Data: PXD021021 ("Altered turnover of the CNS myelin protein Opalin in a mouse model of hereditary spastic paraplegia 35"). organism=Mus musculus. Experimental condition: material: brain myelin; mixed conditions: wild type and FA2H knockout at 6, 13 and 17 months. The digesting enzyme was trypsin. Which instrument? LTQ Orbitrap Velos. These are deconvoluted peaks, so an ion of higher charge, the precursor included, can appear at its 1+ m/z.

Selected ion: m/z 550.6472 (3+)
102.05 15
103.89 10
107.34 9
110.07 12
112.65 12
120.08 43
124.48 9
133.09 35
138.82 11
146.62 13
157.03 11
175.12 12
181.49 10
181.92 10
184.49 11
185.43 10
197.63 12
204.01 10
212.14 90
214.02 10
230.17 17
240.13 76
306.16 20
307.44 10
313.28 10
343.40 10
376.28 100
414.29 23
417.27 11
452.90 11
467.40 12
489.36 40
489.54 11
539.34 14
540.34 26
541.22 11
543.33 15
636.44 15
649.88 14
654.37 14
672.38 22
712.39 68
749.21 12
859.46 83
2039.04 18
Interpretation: [TMT6plex]-AIEENNNFIK[TMT6plex] (high, 99%)
Calculated mass: 1648.9190 Da; Share of listed intensity explained: 30%; Bonds covered: 6 of 9; Protein: Stathmin-4 (Stmn4, P63042); Position in protein: 130-139; Species: Mus musculus; Order taken from the database: A1-I2
Ions assigned: 102.05 (imm. E); 120.08 (imm. F); 230.17 (tag ion); 376.28 (y1); 414.29 (b2); 489.36 (y2); 543.33 (b3); 636.44 (y3); 654.37 (b4-H2O); 672.38 (b4)